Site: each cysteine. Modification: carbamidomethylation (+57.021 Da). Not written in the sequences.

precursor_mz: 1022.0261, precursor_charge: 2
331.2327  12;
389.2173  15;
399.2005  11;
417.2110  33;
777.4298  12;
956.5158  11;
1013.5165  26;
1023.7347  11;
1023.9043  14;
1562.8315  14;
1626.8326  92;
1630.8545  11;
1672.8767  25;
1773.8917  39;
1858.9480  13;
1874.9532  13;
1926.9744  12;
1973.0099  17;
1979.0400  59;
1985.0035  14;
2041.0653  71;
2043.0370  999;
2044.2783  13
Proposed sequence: APTFPGSNYFLAM[+15.9949]WIIAK
Estimated confidence: 0.90
Mods: oxidation on M13
Precursor error: +2.0 ppm
Explained intensity: 82%
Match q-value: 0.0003
Labelled peaks:
331.2327  12 = y3;
389.2173  15 = a4;
399.2005  11 = b4-H2O;
417.2110  33 = b4;
777.4298  12 = y6;
956.5158  11 = none;
1013.5165  26 = parent-NH3²⁺;
1023.7347  11 = none;
1023.9043  14 = none;
1562.8315  14 = y14-CH4SO;
1626.8326  92 = y14;
1630.8545  11 = none;
1672.8767  25 = none;
1773.8917  39 = y15;
1858.9480  13 = none;
1874.9532  13 = y16;
1926.9744  12 = none;
1973.0099  17 = none;
1979.0400  59 = none;
1985.0035  14 = none;
2041.0653  71 = none;
2043.0370  999 = parent;
2044.2783  13 = none

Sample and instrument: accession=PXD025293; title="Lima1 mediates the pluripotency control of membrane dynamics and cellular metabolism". The sample was obtained from Mus musculus. Conditions of this sample: treatment: proximity-dependent biotinylation of Lima1 interactors; extract: anti-biotin antibody enrichment of biotinylated peptides. Proteolytic enzyme: trypsin. Measurements were performed with timsTOF Pro as the instrument. These are deconvoluted peaks, so an ion of higher charge, the precursor included, can appear at its 1+ m/z.